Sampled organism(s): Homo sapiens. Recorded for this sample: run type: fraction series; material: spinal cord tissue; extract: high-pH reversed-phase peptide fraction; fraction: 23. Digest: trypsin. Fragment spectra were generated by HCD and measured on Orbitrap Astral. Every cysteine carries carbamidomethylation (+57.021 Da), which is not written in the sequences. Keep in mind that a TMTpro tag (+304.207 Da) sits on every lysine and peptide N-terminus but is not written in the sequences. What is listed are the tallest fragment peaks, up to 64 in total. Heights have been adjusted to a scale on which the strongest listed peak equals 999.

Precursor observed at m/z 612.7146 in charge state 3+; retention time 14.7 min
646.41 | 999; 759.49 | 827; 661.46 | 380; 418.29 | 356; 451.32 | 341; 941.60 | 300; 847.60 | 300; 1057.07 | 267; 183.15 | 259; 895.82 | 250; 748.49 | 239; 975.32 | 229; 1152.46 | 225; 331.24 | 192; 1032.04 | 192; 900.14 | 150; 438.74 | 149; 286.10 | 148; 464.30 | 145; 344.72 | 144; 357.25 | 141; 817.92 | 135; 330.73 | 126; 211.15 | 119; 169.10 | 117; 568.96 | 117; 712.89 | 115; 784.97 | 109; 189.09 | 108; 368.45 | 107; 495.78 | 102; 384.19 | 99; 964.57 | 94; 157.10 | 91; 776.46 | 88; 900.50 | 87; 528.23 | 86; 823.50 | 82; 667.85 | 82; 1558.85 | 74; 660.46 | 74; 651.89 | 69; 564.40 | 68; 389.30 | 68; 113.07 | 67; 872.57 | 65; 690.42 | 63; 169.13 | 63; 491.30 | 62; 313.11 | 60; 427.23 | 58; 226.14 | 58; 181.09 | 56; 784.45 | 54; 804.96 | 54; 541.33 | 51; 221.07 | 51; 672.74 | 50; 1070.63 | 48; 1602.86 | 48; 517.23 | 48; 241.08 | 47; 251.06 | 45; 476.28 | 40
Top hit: ILDLISESPIK, confident, 99%
Mods: only the fixed ones
Calculated monoisotopic mass: 1835.1265 Da
Precursor mass error: -2.5 ppm
Intensity explained: 45%
Bonds covered: 8 of 10
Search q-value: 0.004
Protein match: Heterogeneous nuclear ribonucleoprotein K (HNRNPK, P61978)
Residues: 209-219
Species: Homo sapiens
Neutral mass: 1835.122 Da
Assigned peaks:
| m/z | ion |
|---|---|
| 183.15 | internal PI-CO |
| 211.15 | internal PI |
| 331.24 | y_3++ |
| 418.29 | b_1+ |
| 451.32 | y_1+ |
| 564.40 | y_2+ |
| 646.41 | b_3+ |
| 661.46 | y_3+ |
| 748.49 | y_4+ |
| 759.49 | b_4+ |
| 872.57 | b_5+ |
| 941.60 | b_6-H2O+ |
| 964.57 | y_6+ |
| 1070.63 | b_7-H2O+ |